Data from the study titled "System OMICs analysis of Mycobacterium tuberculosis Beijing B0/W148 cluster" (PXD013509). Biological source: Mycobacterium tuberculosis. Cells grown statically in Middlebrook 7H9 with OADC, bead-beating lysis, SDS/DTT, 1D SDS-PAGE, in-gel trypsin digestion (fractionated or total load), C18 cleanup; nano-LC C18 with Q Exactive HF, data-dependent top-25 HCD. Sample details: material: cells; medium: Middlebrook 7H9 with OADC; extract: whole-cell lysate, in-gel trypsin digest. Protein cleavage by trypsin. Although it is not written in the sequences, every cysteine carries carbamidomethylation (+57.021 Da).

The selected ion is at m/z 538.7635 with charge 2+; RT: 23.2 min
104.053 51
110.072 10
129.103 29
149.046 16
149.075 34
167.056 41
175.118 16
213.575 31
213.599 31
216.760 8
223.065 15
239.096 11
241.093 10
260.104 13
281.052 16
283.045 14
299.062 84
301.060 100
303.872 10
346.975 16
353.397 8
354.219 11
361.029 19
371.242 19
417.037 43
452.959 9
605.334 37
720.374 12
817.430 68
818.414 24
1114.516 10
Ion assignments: 175.118 = y1; 371.242 = y3; 605.334 = y5; 720.374 = y6; 817.430 = y7; 260.104 = b2; 354.219 = y3-NH3; 104.053 = imm(M)
Peptide call: MQPDAYPVR
ID confidence: 99%
Modifications: none
Chemical formula: C47H73N13O14S
Precursor error: +0.4 ppm
Explained intensity: 28%
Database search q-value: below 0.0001